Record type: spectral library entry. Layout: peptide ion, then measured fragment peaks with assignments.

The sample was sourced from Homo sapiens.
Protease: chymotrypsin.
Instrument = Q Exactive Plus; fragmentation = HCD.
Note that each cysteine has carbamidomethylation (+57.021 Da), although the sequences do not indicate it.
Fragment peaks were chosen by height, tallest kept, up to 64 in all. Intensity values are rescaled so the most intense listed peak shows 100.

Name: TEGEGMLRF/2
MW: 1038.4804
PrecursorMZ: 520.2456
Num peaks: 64
101.07 5
102.06 11 imm(E)
104.05 4 imm(M)
110.07 8
120.08 18 imm(F)
129.10 15
130.05 3
130.07 3
132.10 7
136.08 8
140.07 14
141.07 3
150.06 6
159.08 6 int. EG-CO
159.09 6
166.09 8 y1
168.07 11
170.04 4
173.13 20
182.08 4
185.09 13
187.07 7 int. EG
187.14 3
188.07 10
201.12 11
203.10 77 a2
205.10 3
213.09 3 b2-H2O
215.14 5
231.10 38 b2
240.13 3
243.13 3
244.09 3 int. GEG
270.11 4 b3-H2O
288.12 9 b3
299.06 6
300.06 7
322.19 6 y2
355.12 3
385.73 4
435.27 9 y3
442.28 12
476.26 3
511.24 3 precursor-H2O++
566.31 5 y4
623.33 34 y5
627.23 5
629.33 11
644.32 4
662.33 9
663.87 4
685.87 4
686.37 4
740.32 5
752.37 10 y6
792.37 4 y7-NH3
809.40 100 y7
854.36 4
920.42 4 y8-H2O
925.40 5
938.44 7 y8
959.49 3
960.48 3
1073.51 3
Assignment confidence: 0.99